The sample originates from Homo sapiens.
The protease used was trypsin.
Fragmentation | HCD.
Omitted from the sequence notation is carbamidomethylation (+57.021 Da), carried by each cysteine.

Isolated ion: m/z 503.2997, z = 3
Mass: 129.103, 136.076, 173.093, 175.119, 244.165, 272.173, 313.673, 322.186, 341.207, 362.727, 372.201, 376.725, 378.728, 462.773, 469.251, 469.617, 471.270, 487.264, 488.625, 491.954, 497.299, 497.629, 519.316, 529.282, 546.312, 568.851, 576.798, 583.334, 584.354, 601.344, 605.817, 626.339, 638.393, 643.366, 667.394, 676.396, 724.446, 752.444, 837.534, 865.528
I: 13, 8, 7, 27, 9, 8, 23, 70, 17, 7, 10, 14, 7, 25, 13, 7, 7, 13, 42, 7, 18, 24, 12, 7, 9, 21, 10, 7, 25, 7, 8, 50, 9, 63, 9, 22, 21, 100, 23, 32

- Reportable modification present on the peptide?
  No reportable modification.

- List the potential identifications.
  TNRVLPAIPSQRR
Estimated confidence: 99%

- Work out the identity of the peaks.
  * 175.119 = y1
* 546.312 = y4
* 643.366 = y5
* 322.186 = y5^2+
* 378.728 = y6^2+
* 462.773 = y8^2+
* 519.316 = y9^2+
* 568.851 = y10^2+
* 469.617 = y12^3+
* 372.201 = b3
* 471.270 = b4
* 584.354 = b5
* 341.207 = b6^2+
* 752.444 = b7
* 376.725 = b7^2+
* 865.528 = b8
* 667.394 = b12^2+
* 529.282 = y4-17
* 626.339 = y5-17
* 313.673 = y5-17^2+
* 638.393 = y11-17^2+
* 724.446 = a7
* 837.534 = a8
* 497.299 = p-18^3+
* 497.629 = p-17^3+
* 469.251 = PSQR internal